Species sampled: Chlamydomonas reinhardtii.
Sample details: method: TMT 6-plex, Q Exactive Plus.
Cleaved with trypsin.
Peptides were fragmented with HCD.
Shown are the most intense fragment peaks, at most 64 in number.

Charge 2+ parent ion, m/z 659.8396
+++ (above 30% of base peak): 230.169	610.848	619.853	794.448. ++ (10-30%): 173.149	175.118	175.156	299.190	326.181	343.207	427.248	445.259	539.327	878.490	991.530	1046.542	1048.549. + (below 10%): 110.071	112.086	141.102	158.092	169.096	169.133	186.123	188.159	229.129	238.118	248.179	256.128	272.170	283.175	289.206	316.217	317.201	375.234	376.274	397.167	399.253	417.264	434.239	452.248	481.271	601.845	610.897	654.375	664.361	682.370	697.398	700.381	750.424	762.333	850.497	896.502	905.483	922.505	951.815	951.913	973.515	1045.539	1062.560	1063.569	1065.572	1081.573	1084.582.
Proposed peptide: [TMT6plex]-S[Phospho]QPGTPVPAR, confident
Modified residues: a TMT 6/10/11-plex tag on the N-terminus and phosphorylation on S1
Elemental formula: C51[13C]4H93N15[15N]O19P
Monoisotopic mass: 1317.6645 Da
Error: +0.1 ppm
From protein: Uncharacterized protein (CHLRE_06g291850v5, A0A2K3DQB9)
Species: Chlamydomonas reinhardtii
Precursor neutral mass: 1317.665 Da
Assignments: 112.086 (R-NH3 immonium) | 141.102 (int. PA-CO) | 158.092 (y1-NH3) | 169.096 (int. PA) | 175.118 (y1) | 229.129 (y2-NH3) | 230.169 (whole tag) | 238.118 (int. PGT-H2O) | 256.128 (int. PGT) | 326.181 (y3-NH3) | 343.207 (y3) | 397.167 (b1) | 427.248 (b2-H3PO4) | 452.248 (int. PGTPV) | 539.327 (y5) | 610.848 (p-H3PO4^2+) | 682.370 (b5-H3PO4) | 697.398 (y7) | 762.333 (b5-H2O) | 794.448 (y8) | 878.490 (b7-H3PO4) | 905.483 (y9-NH3) | 922.505 (y9)